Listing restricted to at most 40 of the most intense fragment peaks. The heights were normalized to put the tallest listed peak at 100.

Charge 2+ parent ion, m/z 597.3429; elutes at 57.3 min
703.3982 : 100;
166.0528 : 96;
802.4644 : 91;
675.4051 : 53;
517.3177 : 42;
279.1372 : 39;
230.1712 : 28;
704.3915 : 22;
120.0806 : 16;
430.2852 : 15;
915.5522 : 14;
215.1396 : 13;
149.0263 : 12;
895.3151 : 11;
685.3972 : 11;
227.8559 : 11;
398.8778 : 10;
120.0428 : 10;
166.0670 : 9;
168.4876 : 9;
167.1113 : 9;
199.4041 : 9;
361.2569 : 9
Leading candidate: (tmt)-LSSWVLLM(ox)
Posterior probability: 99%
PTMs: a TMT 6/10/11-plex tag on the N-terminus and oxidation on M8
Calculated mass: 1192.6729 Da
Share of listed intensity explained: 77%
Specificity: one end was not made by the enzyme
Order taken from the database: L1-S2
Assigned peaks: y1 166.0528, y2-64 215.1396, whole tag 230.1712, y2 279.1372, b2 430.2852, b3 517.3177, a4 675.4051, b4 703.3982, b5 802.4644, b6 915.5522

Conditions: This one is from Homo sapiens. Recorded for this sample: material: vitreous humor. Cleavage enzyme: trypsin. The peptide ions were fragmented by HCD; the mass spectrometer was Orbitrap Exploris 480.